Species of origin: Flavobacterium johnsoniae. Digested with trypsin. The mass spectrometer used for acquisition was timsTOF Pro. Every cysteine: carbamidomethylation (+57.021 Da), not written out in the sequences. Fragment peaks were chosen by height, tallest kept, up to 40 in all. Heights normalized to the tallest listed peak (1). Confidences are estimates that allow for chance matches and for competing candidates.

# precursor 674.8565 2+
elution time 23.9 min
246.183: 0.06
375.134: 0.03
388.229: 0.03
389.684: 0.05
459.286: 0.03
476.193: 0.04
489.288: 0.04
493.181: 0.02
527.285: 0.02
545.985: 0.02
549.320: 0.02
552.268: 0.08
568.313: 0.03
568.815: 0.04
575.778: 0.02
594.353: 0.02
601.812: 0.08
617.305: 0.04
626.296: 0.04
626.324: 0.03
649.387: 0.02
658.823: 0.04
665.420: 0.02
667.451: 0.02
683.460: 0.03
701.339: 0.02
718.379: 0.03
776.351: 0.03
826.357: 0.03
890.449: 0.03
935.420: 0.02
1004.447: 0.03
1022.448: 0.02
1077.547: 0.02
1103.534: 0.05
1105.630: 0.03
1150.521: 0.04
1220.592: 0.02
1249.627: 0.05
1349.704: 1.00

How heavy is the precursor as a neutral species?
1347.698 Da, the result of (m/z minus 1.00728) times 2.

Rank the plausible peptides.
1) VDCYQRPAIVK: 0.98

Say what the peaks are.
{"b(9)++": 552.268, "b(10)++": 601.812, "y(2)": 246.183, "y(10)": 1249.627, "b(9)": 1103.534, "b(3)": 375.134, "y(6)": 683.460}

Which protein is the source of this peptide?
Penicillin-binding protein 1A (mrcA, Q8KRN9), residues 744 to 754.